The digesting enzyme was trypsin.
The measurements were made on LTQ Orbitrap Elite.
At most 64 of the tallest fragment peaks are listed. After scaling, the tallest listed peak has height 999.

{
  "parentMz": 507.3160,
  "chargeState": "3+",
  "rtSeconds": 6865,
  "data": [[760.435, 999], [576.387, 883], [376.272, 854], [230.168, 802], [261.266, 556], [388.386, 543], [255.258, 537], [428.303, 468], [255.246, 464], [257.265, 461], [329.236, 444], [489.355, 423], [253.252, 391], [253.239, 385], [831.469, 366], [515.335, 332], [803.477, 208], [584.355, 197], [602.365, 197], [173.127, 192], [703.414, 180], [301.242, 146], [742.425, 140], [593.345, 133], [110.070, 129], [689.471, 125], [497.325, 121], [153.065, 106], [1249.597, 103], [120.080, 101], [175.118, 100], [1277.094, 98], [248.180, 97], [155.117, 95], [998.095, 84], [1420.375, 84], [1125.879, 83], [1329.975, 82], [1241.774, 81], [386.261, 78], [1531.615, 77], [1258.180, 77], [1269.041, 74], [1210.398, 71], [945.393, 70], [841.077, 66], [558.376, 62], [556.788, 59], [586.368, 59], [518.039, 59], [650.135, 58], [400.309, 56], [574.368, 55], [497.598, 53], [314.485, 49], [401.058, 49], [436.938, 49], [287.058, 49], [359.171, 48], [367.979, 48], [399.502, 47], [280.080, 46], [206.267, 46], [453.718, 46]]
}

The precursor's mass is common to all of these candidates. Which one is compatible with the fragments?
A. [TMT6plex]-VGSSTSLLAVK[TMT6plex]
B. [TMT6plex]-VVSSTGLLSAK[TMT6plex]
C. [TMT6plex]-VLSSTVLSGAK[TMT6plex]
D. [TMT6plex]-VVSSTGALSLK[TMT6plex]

D, [TMT6plex]-VVSSTGALSLK[TMT6plex].

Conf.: 0.99
Matched peaks: 230.168 -> cleaved tag | 301.242 -> a1+ | 329.236 -> b1+ | 376.272 -> y1+ | 400.309 -> a2+ | 428.303 -> b2+ | 489.355 -> y2+ | 497.325 -> b3-H2O+ | 515.335 -> b3+ | 558.376 -> y3-H2O+ | 574.368 -> a4+ | 576.387 -> y3+ | 584.355 -> b4-H2O+ | 602.365 -> b4+ | 689.471 -> y4+ | 703.414 -> b5+ | 742.425 -> b6-H2O+ | 760.435 -> b6+ | 803.477 -> a7+ | 831.469 -> b7+